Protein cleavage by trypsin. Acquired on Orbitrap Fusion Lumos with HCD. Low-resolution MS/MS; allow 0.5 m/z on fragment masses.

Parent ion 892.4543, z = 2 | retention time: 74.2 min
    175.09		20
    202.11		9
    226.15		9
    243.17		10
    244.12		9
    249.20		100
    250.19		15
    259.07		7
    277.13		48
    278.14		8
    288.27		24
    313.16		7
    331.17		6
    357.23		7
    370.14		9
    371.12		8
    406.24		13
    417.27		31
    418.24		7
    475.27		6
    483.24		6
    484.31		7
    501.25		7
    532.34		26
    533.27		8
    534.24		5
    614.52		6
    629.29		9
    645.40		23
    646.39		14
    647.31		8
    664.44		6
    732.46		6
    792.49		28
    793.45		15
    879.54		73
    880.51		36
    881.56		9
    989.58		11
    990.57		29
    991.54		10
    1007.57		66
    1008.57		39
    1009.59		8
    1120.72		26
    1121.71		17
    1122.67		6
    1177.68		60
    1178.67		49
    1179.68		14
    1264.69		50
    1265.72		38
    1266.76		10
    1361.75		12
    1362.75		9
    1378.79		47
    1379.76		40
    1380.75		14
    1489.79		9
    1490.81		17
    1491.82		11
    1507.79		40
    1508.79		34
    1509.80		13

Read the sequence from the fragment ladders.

A neutral mass of 1782.894 Da follows from the precursor at m/z 892.4543 with charge 2+.

y fragments, read from the C-terminus, starting with one water and one proton (19.018):
y1 175.09: +156.07 = R
y2 288.27: +113.18 = L/I
y3 417.27: +129.00 = E
y4 532.34: +115.07 = D
y5 645.40: +113.06 = L/I
y6 792.49: +147.09 = F
y7 879.54: +87.05 = S
y8 1007.57: +128.03 = K/Q
y9 1120.72: +113.15 = L/I
y10 1177.68: +56.96 = G
y11 1264.69: +87.01 = S
y12 1378.79: +114.10 = N
y13 1507.79: +129.00 = E
Last y ion to whole peptide (MH+): 276.11 = a gap (could be E + F, or E + M(+15.99), or L/I + Y, in either order)

b series, read from the N-terminus, beginning at a proton (1.007):
b2 277.13: +276.12 = a gap (could be E + F, or E + M(+15.99), or L/I + Y, in either order)
b3 406.24: +129.11 = E
b ion 664.44: +258.20 = perhaps E + E

Partial sequence: [276.12 Da]ENSGL(K/Q)SFLDELR. Mass does not tell L from I, so L stands for either.

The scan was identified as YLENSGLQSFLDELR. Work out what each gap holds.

The gap of 276.12 is YL, calculated 276.147.
Peptide mass: 1782.879 Da (calculated).

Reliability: 90%
Fragment matches: 249.20 [a2], 879.54 [y7], 1007.57 [y8], 1177.68 [y10], 1264.69 [y11], 1178.67 [y10 M+1], 277.13 [b2], 1378.79 [y12], 1507.79 [y13], 1379.76 [y12 M+1], 1008.57 [y8 M+1], 1265.72 [y11 M+1], 880.51 [y7 M+1], 1508.79 [y13 M+1], 417.27 [y3], 990.57 [y8-17], 792.49 [y6], 1120.72 [y9], 532.34 [y4], 288.27 [y2], 645.40 [y5], 175.09 [y1], 1490.81 [y13-17], 1121.71 [y9 M+1], 793.45 [y6 M+1], 406.24 [b3], 1361.75 [y12-17], 1491.82 [y13-17 M+1], 989.58 [y8-18], 991.54 [y8-17 M+1], 1489.79 [y13-18], 1362.75 [y12-17 M+1], 533.27 [y4 M+1], 418.24 [y3 M+1], 259.07 [b2-18], 664.44 [b6]